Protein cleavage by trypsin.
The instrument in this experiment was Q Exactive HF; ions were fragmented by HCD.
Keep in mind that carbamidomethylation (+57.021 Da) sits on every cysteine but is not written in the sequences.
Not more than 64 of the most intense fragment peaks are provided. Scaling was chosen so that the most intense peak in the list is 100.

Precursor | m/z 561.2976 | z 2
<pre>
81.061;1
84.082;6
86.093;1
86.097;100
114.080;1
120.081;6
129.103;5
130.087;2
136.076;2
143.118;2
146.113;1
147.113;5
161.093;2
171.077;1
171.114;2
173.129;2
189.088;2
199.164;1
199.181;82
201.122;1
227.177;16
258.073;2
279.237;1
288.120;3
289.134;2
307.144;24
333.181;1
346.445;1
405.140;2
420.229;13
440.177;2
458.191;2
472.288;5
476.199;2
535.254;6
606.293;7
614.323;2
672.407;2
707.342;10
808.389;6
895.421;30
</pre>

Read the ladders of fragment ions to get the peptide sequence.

In neutral form, the 2+ precursor at m/z 561.2976 has a mass of 1120.581 Da.

The y ions, taken from the C-terminus, build up from water plus a proton (19.018):
y1 147.113: +128.095 = K
y2 307.144: +160.031 = C(+57.02)
y3 420.229: +113.085 = L/I
y4 535.254: +115.025 = D
y5 606.293: +71.039 = A
y6 707.342: +101.049 = T
y7 808.389: +101.047 = T
y8 895.421: +87.032 = S
MH+ - last y ion: 226.17 = a mass that would fit L/I + L/I

Result: {226.17}STTADLCK, incomplete where a mass is shown. L stands for leucine or isoleucine, which have the same mass.

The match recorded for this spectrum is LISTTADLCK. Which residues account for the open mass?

LI weighs 226.168, for the gap of 226.17.
Calculated mass 1120.580 Da; observed 1120.581 Da.

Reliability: confident, 99%
Peaks accounted for: immonium K-NH3 (84.082) | immonium L/I (86.097) | y1-H2O (129.103) | y1-NH3 (130.087) | y1 (147.113) | ST-CO internal (161.093) | ST-H2O internal (171.077) | IS-CO internal (173.129) | ST internal (189.088) | a2 (199.181) | IS internal (201.122) | b2 (227.177) | TAD internal (288.120) | y2-H2O (289.134) | y2 (307.144) | y3 (420.229) | y4 (535.254) | y5 (606.293) | y6 (707.342) | y7 (808.389) | y8 (895.421)